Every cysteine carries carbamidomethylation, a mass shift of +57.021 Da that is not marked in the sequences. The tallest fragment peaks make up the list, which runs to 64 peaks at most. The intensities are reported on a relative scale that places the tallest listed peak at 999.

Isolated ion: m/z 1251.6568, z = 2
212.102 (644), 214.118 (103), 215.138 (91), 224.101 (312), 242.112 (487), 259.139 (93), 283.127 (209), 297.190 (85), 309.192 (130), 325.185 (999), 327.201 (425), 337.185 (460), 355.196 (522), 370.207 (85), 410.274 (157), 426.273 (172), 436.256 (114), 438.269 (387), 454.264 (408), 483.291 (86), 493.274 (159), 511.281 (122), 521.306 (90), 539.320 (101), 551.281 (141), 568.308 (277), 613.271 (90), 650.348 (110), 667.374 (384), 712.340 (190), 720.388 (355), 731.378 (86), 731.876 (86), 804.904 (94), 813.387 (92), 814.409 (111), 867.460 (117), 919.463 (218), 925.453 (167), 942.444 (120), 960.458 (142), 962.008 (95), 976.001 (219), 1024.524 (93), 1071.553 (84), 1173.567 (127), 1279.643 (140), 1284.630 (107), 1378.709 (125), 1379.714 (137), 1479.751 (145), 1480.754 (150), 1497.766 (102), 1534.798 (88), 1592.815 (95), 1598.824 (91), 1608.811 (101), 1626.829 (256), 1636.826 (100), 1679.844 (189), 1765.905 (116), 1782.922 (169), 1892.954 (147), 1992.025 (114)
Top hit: GVPGSIVNVSSMVAHVTFPNLITY
Estimated confidence: strong
Close rivals: none in contention
PTMs: none; Precursor mass error: +0.1 ppm; Matched intensity: 16%; Cleavages seen: 8 of 23; Precursor neutral mass: 2501.299 Da; Termini: one end was not made by the enzyme; Residues the ladder does not order: G1-I6, N8-V9, S11-V16, P19-I22, T23-Y24
Fragment assignments: 720.388 = y6 | 283.127 = y2 | 1679.844 = y15 | 1782.922 = b18 | 493.274 = b6-H2O | 1892.954 = y17 | 511.281 = b6 | 867.460 = y7 | 1765.905 = b18-NH3 | 1992.025 = y18 | 1592.815 = y14 | 1534.798 = b16 | 483.291 = a6

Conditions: Sample details: material: lung. Peptides were generated by digestion with trypsin. MS/MS fragmentation: HCD.